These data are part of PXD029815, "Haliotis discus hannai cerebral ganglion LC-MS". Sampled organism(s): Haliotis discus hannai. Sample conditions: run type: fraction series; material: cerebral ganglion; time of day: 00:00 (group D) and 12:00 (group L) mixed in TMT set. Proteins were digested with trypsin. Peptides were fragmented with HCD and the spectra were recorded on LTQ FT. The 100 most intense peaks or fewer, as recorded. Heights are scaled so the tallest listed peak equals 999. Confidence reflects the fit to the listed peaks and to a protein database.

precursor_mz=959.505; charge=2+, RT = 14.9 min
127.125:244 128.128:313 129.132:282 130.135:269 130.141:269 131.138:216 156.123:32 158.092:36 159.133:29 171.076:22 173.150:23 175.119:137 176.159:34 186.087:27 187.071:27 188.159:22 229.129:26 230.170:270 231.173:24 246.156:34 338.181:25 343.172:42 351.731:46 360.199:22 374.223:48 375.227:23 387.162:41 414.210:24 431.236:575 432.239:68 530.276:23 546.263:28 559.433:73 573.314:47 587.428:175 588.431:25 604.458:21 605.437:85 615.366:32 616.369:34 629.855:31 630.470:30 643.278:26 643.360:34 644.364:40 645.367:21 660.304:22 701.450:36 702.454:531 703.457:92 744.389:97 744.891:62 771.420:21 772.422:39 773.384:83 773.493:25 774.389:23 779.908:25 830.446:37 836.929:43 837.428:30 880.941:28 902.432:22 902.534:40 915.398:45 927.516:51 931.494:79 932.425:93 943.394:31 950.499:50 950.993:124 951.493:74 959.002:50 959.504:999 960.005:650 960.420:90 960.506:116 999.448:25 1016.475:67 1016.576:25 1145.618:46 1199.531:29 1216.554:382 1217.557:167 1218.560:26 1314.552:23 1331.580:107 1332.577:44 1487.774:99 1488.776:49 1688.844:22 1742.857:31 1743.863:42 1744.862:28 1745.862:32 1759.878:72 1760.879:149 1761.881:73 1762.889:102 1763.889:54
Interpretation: [TMT6plex]-K[TMT6plex]N[Deamidated]AENELNDANAR - 0.99
Mods: a TMT 6/10/11-plex tag on the N-terminus, a TMT 6/10/11-plex tag on K1 and deamidation on N2; Elemental formula: C73[13C]8H134N22[15N]2O29; Calculated mass: 1916.9958 Da; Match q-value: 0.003
Peak assignments: 175.12 y1+; 246.16 y2+; 360.20 y3+; 431.24 y4+; 546.26 y5+; 660.30 y6+; 773.38 y7+; 902.43 y8+; 1016.48 y9+; 1216.55 y11+; 1331.58 y12+; 587.43 b1+; 702.45 b2+; 773.49 b3+; 902.53 b4+; 1016.58 b5+; 1145.62 b6+; 573.31 b6++; 629.86 b7++; 1487.77 b9+; 744.39 b9++; 779.91 b10++; 836.93 b11++; 158.09 y1-NH3+; 229.13 y2-NH3+; 343.17 y3-NH3+; 414.21 y4-NH3+; 643.28 y6-NH3+; 999.45 y9-NH3+; 1199.53 y11-NH3+; 1314.55 y12-NH3+; 559.43 a1+; 950.50 prec-H2O++; 950.99 prec-NH3++; 959.50 prec++; 186.09 int AN; 187.07 int N[Deamidated]A; 230.17 intact tag; 127.13 tag reporter; 128.13 tag reporter; 129.13 tag reporter; 130.14 tag reporter; 130.14 tag reporter; 131.14 tag reporter; 231.17 intact tag isotope; 432.24 y4+ isotope; 588.43 b1+ isotope; 703.46 b2+ isotope; 744.89 b9++ isotope; 774.39 y7+ isotope; 837.43 b11++ isotope; 951.49 prec-NH3++ isotope; 960.01 prec++ isotope; 960.51 prec++ 2nd isotope; 1217.56 y11+ isotope; 1218.56 y11+ 2nd isotope; 1332.58 y12+ isotope; 1488.78 b9+ isotope